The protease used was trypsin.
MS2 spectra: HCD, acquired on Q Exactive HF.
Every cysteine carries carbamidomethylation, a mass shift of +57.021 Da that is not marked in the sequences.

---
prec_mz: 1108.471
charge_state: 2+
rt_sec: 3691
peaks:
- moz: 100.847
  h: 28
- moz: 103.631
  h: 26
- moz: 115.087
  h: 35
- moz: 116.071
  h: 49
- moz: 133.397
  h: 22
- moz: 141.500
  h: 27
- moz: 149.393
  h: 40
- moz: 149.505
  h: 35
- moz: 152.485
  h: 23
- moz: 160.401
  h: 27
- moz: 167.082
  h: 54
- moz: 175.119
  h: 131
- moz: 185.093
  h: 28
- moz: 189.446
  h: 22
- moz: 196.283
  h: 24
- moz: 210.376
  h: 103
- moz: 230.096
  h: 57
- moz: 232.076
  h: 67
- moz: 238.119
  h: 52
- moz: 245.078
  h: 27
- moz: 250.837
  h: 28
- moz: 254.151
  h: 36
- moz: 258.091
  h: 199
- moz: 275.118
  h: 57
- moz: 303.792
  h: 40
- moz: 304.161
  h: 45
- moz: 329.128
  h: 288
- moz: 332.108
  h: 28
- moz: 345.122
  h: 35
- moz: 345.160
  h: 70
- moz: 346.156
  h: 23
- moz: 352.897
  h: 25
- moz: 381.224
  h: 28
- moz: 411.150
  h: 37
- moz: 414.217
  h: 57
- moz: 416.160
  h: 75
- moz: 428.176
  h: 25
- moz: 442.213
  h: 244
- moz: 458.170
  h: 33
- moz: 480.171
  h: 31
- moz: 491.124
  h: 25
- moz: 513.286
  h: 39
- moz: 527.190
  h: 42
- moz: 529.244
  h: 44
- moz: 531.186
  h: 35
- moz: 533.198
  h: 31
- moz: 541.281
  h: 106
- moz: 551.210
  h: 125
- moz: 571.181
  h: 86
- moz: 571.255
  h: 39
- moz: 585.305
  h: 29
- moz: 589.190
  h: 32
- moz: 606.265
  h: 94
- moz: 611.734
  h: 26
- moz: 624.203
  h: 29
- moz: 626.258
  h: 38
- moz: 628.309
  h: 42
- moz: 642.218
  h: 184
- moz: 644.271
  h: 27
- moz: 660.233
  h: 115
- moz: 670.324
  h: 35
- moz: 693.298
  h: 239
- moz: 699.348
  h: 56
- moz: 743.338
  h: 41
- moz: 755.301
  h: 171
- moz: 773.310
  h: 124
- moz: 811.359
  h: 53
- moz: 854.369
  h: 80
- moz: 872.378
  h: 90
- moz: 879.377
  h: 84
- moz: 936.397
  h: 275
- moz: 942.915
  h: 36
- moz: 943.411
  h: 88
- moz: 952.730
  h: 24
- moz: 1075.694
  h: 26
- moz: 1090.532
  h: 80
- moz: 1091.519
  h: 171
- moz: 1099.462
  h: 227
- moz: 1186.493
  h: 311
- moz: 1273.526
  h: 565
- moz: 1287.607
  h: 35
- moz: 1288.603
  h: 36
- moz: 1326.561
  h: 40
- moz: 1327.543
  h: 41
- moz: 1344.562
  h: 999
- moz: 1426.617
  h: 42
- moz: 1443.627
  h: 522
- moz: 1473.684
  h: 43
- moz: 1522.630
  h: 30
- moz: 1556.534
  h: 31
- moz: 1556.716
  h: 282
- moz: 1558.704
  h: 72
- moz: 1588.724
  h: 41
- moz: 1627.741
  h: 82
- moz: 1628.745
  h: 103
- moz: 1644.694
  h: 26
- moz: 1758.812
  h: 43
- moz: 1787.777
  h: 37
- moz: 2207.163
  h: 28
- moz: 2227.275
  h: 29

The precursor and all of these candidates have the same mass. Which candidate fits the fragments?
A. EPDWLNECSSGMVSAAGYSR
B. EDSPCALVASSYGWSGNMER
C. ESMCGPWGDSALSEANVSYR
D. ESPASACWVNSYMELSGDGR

Answer: B

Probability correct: 99%
Annotated peaks: 167.08 is SP-H2O internal, 175.12 is y1, 185.09 is SP internal, 230.10 is PC-CO internal, 232.08 is CA internal, 245.08 is b2, 258.09 is PC internal, 304.16 is y2, 329.13 is PCA internal, 332.11 is b3, 345.12 is SPC internal, 345.16 is CAL internal, 411.15 is b4-H2O, 416.16 is SPCA internal, 442.21 is PCAL internal, 541.28 is PCALV internal, 571.18 is b5-H2O, 589.19 is b5, 606.27 is y5, 642.22 is b6-H2O, 660.23 is b6, 693.30 is y6, 755.30 is b7-H2O, 773.31 is b7, 854.37 is b8-H2O, 872.38 is b8, 879.38 is y7, 936.40 is y8, 942.92 is y17++, 943.41 is b9, 1099.46 is y9, 1186.49 is y10, 1273.53 is y11, 1326.56 is y12-H2O, 1327.54 is y12-NH3, 1344.56 is y12, 1426.62 is y13-NH3, 1443.63 is y13, 1556.72 is y14, 1627.74 is y15, 1628.75 is y15 13C, 1787.78 is y16